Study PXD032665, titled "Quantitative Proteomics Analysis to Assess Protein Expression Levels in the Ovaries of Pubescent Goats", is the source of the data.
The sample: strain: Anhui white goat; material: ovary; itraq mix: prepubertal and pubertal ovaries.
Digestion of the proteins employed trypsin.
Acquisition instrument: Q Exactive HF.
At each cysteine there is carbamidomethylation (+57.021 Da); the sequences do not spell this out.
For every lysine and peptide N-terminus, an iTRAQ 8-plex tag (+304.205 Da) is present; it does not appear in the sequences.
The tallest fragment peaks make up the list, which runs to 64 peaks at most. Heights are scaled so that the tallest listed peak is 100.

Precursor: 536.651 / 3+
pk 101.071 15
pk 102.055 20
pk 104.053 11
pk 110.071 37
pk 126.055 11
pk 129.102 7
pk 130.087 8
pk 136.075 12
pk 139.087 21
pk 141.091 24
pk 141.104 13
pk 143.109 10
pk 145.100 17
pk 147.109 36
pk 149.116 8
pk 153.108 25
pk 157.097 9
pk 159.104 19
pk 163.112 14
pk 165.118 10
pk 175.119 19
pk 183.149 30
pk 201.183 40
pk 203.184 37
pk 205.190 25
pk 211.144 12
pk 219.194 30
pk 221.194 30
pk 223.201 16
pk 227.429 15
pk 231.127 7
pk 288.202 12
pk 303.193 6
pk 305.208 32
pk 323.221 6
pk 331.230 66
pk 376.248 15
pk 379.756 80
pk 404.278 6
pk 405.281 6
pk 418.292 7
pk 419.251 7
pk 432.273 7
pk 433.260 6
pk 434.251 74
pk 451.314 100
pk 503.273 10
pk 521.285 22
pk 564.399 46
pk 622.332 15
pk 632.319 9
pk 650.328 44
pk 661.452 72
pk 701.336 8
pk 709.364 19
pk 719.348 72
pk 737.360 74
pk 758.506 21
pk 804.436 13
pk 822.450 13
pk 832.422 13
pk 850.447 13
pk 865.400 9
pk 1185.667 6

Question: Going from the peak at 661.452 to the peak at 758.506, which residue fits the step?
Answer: Observed 97.054, residue mass 97.053, matched to proline (P).

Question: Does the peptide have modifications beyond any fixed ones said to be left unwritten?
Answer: No modifications to list.

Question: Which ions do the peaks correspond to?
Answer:
  451.31 y_1
  564.40 y_2
  661.45 y_3
  331.23 y_3++
  758.51 y_4
  379.76 y_4++
  434.25 b_1
  521.29 b_2
  650.33 b_3
  737.36 b_4
  850.45 b_5
  503.27 b_2-H2O
  632.32 b_3-H2O
  719.35 b_4-H2O
  622.33 a_3
  709.36 a_4
  822.45 a_5
  183.15 int LP-CO
  211.14 int LP
  102.06 Imm-E

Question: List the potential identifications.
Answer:
1) ESESLPPLK [high]

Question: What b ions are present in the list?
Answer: b1, b2, b3, b4 and b5.